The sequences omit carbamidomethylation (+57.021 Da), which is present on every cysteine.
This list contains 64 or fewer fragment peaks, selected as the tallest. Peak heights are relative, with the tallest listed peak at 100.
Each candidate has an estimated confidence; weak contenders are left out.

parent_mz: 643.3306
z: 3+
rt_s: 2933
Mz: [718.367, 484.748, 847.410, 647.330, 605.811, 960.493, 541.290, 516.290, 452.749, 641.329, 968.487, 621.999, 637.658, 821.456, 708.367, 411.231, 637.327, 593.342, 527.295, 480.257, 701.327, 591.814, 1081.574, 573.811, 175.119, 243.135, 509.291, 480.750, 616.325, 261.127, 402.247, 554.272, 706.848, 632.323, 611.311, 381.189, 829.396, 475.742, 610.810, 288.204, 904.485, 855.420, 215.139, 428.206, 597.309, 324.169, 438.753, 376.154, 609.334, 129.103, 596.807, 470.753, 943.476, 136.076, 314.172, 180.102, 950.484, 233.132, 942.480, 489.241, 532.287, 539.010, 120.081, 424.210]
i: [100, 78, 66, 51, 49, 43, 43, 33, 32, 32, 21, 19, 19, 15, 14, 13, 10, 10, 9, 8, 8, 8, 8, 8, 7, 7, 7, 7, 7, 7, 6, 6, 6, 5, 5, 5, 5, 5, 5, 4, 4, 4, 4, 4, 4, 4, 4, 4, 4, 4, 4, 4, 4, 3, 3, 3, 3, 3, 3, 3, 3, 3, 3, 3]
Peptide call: KDHVLDLM(ox)LEAMNNLR
Match probability: 0.99
Mods: oxidation on M8; Formula: C81H138N24O26S2; Share of listed intensity explained: 87%; Protein's organism: Homo sapiens; Measured neutral mass: 1926.970 Da; Residues the ladder does not order: K1-H3
Peak assignments: 175.119: y(1), 215.139: int LE-CO, 233.132: int LM(ox)-CO, 243.135: int LE, 261.127: int LM(ox), 288.204: y(2), 314.172: int LEA, 324.169: y(5)++, 376.154: int DLM(ox), 381.189: b(3), 402.247: y(3), 411.231: b(7)++, 424.210: y(7)++, 475.742: b(8)-H2O++, 480.257: b(4), 480.750: y(8)++, 484.748: b(8)++, 489.241: int LDLM(ox), 516.290: y(4), 532.287: b(9)-H2O++, 541.290: b(9)++, 554.272: y(9)++, 593.342: b(5), 596.807: b(10)-H2O++, 597.309: b(10)-H2O++ isotope, 605.811: b(10)++, 610.810: y(10)++, 611.311: y(10)++ isotope, 621.999: precursor-CH4SO+++, 632.323: b(11)-H2O++, 637.327: precursor-H2O+++, 637.658: precursor-NH3+++, 641.329: b(11)++, 647.330: y(5), 706.848: b(12)++, 708.367: b(6), 718.367: y(6), 821.456: b(7), 829.396: y(7)-H2O, 847.410: y(7), 904.485: b(8)-CH4SO, 942.480: y(8)-H2O, 943.476: y(8)-NH3, 950.484: b(8)-H2O, 960.493: y(8), 968.487: b(8), 1081.574: b(9)

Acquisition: Taxonomy: Homo sapiens. enzyme=trypsin. Note that fragmentation was by HCD.